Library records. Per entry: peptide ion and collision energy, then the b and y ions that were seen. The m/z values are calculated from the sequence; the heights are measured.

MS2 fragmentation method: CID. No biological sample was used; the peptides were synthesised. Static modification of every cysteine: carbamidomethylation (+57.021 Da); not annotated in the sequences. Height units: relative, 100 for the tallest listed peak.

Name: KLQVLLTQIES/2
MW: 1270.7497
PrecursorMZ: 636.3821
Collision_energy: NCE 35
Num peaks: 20
235.092 5 y_2
242.186 2 b_2
348.177 5 y_3
370.245 4 b_3
462.797 3 b_8^2+
469.313 18 b_4
476.235 7 y_4
519.340 23 b_9^2+
577.283 32 y_5
582.397 30 b_5
583.861 100 b_10^2+
690.367 18 y_6
695.481 57 b_6
796.529 18 b_7
803.451 12 y_7
902.519 4 y_8
924.588 25 b_8
1030.578 2 y_9
1037.672 45 b_9
1166.714 1 b_10

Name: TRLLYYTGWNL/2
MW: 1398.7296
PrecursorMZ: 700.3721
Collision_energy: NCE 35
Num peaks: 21
246.145 20 y_2
258.156 6 b_2
371.240 5 b_3
432.224 6 y_3
456.253 9 b_7^2+
484.324 59 b_4
489.246 15 y_4
577.803 24 b_9^2+
590.293 66 y_5
634.825 66 b_10^2+
647.388 100 b_5
649.848 12 y_10^2+
753.357 65 y_6
810.451 93 b_6
911.499 71 b_7
916.420 40 y_7
968.520 27 b_8
1029.504 6 y_8
1142.588 13 y_9
1154.599 91 b_9
1268.642 3 b_10

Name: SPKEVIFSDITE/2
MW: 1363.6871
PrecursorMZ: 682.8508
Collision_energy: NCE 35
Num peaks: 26
249.108 31 y_2
313.187 2 b_3
327.695 3 b_6^2+
362.192 4 y_3
401.229 3 b_7^2+
442.230 7 b_4
444.745 2 b_8^2+
477.219 7 y_4
502.258 18 b_9^2+
541.298 26 b_5
558.800 19 b_10^2+
564.251 36 y_5
590.808 4 y_10^2+
609.324 100 b_11^2+
639.335 13 y_11^2+
654.382 87 b_6
711.320 42 y_6
801.451 53 b_7
824.404 24 y_7
888.483 20 b_8
923.472 5 y_8
1003.509 31 b_9
1052.515 4 y_9
1116.594 82 b_10
1180.610 1 y_10
1217.641 8 b_11

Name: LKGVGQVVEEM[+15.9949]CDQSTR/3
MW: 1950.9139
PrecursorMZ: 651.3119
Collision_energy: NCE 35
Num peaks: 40
199.642 2 b_4^2+
242.186 7 b_2
276.167 13 y_2
341.716 3 b_7^2+
363.199 45 y_3
383.661 13 y_6^2+
391.250 4 b_8^2+
398.276 10 b_4
455.298 9 b_5
457.179 29 y_7^2+
491.257 39 y_4
520.293 11 b_10^2+
521.700 23 y_8^2+
583.356 33 b_6
586.221 30 y_9^2+
593.810 37 b_11^2+
606.284 55 y_5
635.756 48 y_10^2+
673.826 7 b_12^2+
682.425 63 b_7
685.290 28 y_11^2+
731.339 38 b_13^2+
749.319 14 y_12^2+
766.315 100 y_6
777.830 34 y_13^2+
781.493 69 b_8
795.369 19 b_14^2+
827.364 3 y_14^2+
838.885 11 b_15^2+
855.875 37 y_15^2+
889.408 6 b_16^2+
910.536 43 b_9
913.350 45 y_7
919.922 5 y_16^2+
1039.578 19 b_10
1042.393 31 y_8
1171.435 34 y_9
1186.614 6 b_11
1270.504 6 y_10
1461.671 2 b_13

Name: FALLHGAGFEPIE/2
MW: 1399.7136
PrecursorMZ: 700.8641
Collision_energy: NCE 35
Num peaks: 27
261.145 6 y_2
332.197 2 b_3
355.703 2 b_7^2+
358.197 41 y_3
445.281 2 b_4
457.748 3 b_9^2+
487.240 17 y_4
522.269 4 b_10^2+
535.269 3 y_10^2+
570.795 46 b_11^2+
582.340 6 b_5
591.811 8 y_11^2+
627.338 54 b_12^2+
634.308 10 y_5
639.361 5 b_6
691.330 19 y_6
710.398 8 b_7
762.367 1 y_7
767.420 4 b_8
819.388 3 y_8
914.488 37 b_9
956.447 5 y_9
1043.531 100 b_10
1069.531 2 y_10
1140.584 3 b_11
1182.615 2 y_11
1253.652 5 y_12

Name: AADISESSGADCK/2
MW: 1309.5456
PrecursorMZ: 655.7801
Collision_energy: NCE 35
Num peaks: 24
258.108 22 b_3
307.143 20 y_2
371.193 15 b_4
422.170 21 y_3
458.225 11 b_5
470.687 1 y_9^2+
493.208 9 y_4
527.229 5 y_10^2+
550.229 31 y_5
584.743 12 y_11^2+
587.267 14 b_6
620.262 3 y_12^2+
637.261 38 y_6
674.299 7 b_7
724.293 46 y_7
761.331 9 b_8
818.353 4 b_9
853.336 35 y_8
889.390 15 b_10
940.368 100 y_9
1004.417 15 b_11
1053.452 10 y_10
1164.447 5 b_12
1168.479 9 y_11

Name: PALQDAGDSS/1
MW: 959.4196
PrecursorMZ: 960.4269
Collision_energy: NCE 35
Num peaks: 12
365.130 2 y_4
410.240 21 b_4
436.167 2 y_5
525.267 35 b_5
551.194 3 y_6
596.304 16 b_6
653.325 6 b_7
679.253 12 y_7
768.352 100 b_8
792.337 14 y_8
855.384 34 b_9
863.374 1 y_9

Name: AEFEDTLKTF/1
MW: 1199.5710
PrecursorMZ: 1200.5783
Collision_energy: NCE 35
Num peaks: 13
348.155 2 b_3
395.229 6 y_3
477.198 3 b_4
508.313 4 y_4
592.225 7 b_5
609.361 8 y_5
693.273 19 b_6
724.388 5 y_6
806.357 46 b_7
853.430 2 y_7
934.452 8 b_8
1000.499 17 y_8
1035.499 100 b_9

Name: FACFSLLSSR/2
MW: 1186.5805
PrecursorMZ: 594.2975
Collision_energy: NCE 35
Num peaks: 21
175.119 1 y_1
219.113 8 b_2
262.151 11 y_2
288.179 3 y_5^2+
331.695 2 y_6^2+
349.183 49 y_3
379.143 34 b_3
462.267 39 y_4
485.245 100 y_8^2+
520.763 5 y_9^2+
526.212 14 b_4
575.351 24 y_5
613.244 5 b_5
662.383 60 y_6
726.328 13 b_6
809.452 61 y_7
839.412 24 b_7
926.444 6 b_8
969.482 40 y_8
1013.476 1 b_9
1040.519 4 y_9

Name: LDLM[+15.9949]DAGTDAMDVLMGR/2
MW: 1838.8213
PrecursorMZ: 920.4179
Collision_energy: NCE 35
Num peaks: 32
342.202 6 b_3
363.181 23 y_3
476.265 51 y_4
489.238 11 b_4
504.236 1 y_9^2+
575.333 21 y_5
583.271 2 y_11^2+
604.265 14 b_5
675.302 23 b_6
676.303 7 y_13^2+
690.360 35 y_6
732.323 8 b_7
749.820 12 y_14^2+
806.362 49 y_15^2+
821.401 23 y_7
833.371 11 b_8
863.876 3 y_16^2+
892.438 32 y_8
948.398 11 b_9
1007.465 38 y_9
1019.435 9 b_10
1108.513 28 y_10
1150.475 14 b_11
1165.534 100 y_11
1236.571 30 y_12
1265.502 12 b_12
1351.598 33 y_13
1364.571 24 b_13
1477.655 16 b_14
1498.633 6 y_14
1608.695 19 b_15
1665.717 3 b_16

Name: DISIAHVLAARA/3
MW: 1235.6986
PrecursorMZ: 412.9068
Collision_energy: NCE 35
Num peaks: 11
229.118 15 b_2
300.695 3 y_6^2+
316.150 2 b_3
368.703 5 b_7^2+
369.224 3 y_7^2+
388.230 4 y_4
404.743 11 y_8^2+
460.764 5 b_9^2+
496.282 2 b_10^2+
501.314 2 y_5
504.801 100 y_10^2+

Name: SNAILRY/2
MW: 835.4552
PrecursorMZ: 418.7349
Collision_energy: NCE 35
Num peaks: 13
182.081 18 y_1
202.082 38 b_2
273.119 34 b_3
318.197 3 y_5^2+
328.198 7 b_6^2+
338.182 16 y_2
375.219 2 y_6^2+
386.203 27 b_4
451.266 100 y_3
499.287 6 b_5
564.350 47 y_4
635.388 55 y_5
655.389 28 b_6

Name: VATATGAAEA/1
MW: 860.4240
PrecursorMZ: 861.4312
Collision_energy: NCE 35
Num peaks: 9
418.193 3 y_5
444.245 3 b_5
501.267 9 b_6
519.241 17 y_6
572.304 19 b_7
590.278 7 y_7
643.341 48 b_8
691.326 16 y_8
772.384 100 b_9